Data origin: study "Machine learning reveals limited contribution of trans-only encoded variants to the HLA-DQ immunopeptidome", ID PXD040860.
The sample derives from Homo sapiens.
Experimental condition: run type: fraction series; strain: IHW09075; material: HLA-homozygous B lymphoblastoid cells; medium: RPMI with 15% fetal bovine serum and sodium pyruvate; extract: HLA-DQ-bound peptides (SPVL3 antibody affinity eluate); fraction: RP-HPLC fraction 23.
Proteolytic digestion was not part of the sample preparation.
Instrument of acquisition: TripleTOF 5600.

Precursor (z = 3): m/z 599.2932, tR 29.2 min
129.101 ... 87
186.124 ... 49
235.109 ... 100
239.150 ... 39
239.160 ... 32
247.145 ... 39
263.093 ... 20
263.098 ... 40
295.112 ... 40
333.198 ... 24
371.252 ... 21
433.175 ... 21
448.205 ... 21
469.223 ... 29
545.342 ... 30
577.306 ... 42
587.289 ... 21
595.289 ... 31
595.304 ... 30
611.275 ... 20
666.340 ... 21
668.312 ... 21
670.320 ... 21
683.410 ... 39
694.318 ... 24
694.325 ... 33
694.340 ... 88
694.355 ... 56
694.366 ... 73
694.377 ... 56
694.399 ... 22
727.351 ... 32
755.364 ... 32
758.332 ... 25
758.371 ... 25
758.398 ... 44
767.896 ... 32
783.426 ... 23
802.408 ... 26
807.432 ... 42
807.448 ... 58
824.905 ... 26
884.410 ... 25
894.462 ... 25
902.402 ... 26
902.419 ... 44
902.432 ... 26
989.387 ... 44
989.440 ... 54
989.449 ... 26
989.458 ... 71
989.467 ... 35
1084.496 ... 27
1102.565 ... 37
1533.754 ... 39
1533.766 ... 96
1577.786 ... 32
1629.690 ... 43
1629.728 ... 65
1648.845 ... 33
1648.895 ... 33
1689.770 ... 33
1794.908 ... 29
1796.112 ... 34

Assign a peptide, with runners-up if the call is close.
DFGKFVLSSGKFYGDE (almost certain)

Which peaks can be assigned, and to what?
- 235.109: a2
- 1533.766: b14
- 694.355: b6
- 989.440: y9
- 758.398: b14-H2O 2+
- 807.432: b7
- 263.098: b2
- 1533.754: y14
- 1648.845: b15
- 595.289: b5
- 1084.496: y10-H2O
- 824.905: b15 2+
- 902.402: y8
- 894.462: b8
- 884.410: y8-H2O
- 758.332: y6
- 758.371: y14-H2O 2+
- 448.205: b4
- 263.093: y2

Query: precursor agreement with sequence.
The calculated m/z is 599.2894, so the error is +6.3 ppm.

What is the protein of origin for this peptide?
Calreticulin (CALR, P27797), residues 45 to 60.

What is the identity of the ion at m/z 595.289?
At m/z 595.289: b5, corresponding to the first 5 residues (DFGKF), charge 1+.